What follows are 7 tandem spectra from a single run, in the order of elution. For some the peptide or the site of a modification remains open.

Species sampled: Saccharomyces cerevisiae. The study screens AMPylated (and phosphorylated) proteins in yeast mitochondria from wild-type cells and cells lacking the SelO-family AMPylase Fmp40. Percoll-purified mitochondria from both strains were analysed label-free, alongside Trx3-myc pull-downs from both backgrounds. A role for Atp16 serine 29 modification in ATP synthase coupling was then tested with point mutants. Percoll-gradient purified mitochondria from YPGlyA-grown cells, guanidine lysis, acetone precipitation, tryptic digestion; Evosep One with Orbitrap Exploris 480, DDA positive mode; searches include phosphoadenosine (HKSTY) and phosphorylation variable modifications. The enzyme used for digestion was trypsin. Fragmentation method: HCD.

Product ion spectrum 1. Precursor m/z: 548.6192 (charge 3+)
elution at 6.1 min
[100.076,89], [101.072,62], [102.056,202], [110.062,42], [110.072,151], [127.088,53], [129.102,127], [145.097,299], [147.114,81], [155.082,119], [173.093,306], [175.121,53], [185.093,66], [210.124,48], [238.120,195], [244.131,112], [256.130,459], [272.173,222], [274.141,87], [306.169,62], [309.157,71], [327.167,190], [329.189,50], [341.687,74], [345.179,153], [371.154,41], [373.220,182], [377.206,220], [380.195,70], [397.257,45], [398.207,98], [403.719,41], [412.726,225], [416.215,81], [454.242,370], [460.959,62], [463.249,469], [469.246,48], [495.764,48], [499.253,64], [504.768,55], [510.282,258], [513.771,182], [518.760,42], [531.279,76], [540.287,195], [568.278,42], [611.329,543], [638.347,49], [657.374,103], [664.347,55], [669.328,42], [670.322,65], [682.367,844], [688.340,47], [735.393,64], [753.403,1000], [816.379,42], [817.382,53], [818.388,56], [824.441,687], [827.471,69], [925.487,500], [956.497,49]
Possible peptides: unknown

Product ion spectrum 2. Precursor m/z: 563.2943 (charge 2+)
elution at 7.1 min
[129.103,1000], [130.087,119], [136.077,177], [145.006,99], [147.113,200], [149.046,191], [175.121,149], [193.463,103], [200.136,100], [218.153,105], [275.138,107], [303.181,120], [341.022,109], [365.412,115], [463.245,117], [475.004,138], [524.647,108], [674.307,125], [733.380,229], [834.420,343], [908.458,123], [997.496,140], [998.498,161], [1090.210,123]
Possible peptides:
1) KYTGSELEAK: very likely
Modifications: none | Intensity explained: 63% | Species: Saccharomyces cerevisiae
Annotation:
129.10  y1-H2O
130.09  y1-NH3
136.08  immonium Y
147.11  y1
218.15  y2
275.14  b2-NH3
733.38  y7
834.42  y8
908.46  b8
997.50  y9
998.50  y9 isotope

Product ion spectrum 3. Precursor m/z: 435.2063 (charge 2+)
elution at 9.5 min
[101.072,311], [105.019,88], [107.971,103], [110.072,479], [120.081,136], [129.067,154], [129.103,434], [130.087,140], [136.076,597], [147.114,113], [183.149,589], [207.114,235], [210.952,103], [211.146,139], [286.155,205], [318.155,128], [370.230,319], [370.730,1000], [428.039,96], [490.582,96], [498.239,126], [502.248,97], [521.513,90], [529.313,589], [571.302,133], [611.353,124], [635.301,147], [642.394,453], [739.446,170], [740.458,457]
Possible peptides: not identified

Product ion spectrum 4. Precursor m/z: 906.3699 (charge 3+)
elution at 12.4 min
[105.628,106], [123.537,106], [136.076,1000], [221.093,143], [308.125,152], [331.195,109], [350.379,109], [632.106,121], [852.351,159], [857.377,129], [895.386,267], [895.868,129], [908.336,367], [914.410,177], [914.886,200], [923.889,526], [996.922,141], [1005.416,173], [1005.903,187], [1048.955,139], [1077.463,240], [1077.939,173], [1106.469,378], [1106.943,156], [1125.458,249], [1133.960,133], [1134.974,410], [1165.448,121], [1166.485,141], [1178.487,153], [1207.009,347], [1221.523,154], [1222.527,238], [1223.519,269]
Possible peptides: no confident match

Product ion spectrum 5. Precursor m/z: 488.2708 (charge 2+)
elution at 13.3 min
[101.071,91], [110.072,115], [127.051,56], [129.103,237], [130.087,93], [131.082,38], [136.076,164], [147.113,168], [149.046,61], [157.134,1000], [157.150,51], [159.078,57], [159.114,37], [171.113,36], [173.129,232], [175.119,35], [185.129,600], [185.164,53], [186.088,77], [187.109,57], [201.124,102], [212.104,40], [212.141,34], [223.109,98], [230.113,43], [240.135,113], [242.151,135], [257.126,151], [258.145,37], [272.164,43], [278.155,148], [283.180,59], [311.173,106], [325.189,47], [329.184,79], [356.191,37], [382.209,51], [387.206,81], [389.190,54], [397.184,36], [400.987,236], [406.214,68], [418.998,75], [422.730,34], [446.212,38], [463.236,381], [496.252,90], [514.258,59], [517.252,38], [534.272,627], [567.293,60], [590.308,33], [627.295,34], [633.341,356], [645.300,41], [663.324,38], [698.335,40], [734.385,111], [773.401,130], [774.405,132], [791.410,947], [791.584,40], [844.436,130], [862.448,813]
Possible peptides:
1) AIKEMLDR: long shot
Annotation:
157.13  a2
175.12  y1
185.13  b2
278.16  b5-H2O 2+
387.21  y6-H2O 2+
534.27  y4
645.30  y5-H2O
773.40  y6-H2O
791.41  y6

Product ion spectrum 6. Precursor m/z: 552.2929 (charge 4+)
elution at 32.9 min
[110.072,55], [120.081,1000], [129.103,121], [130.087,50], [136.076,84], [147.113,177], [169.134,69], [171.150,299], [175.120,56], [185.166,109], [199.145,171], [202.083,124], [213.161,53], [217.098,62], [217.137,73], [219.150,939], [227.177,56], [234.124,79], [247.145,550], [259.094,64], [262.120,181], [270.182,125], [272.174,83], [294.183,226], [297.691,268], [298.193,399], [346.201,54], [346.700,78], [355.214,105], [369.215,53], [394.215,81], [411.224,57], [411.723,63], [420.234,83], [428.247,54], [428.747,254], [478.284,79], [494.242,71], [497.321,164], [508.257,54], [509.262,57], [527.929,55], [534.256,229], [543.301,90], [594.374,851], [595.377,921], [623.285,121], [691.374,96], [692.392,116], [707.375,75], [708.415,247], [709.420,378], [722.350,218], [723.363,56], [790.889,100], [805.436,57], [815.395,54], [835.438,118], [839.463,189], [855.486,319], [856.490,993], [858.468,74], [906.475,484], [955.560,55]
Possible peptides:
1) SNVIIVPHSGHHLYLDNYK: toss-up
Annotation:
110.07  immonium H
129.10  y1-H2O
130.09  y1-NH3
136.08  immonium Y
147.11  y1
202.08  b2
790.89  y13 2+
815.40  y6

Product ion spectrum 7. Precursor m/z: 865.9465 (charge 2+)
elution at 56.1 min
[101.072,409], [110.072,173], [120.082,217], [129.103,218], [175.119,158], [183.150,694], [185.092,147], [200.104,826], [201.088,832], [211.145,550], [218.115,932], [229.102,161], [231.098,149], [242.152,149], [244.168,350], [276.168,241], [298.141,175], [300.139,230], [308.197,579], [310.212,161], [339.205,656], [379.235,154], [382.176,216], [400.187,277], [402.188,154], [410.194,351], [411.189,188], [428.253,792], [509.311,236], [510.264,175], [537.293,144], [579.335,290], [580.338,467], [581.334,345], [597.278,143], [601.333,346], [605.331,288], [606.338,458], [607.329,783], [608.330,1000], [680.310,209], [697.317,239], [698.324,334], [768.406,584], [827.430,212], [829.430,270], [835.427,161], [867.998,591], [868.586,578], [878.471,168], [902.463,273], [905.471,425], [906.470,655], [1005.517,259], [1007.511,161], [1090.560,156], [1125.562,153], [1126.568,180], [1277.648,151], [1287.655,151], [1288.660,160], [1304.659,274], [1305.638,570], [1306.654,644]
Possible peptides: no confident match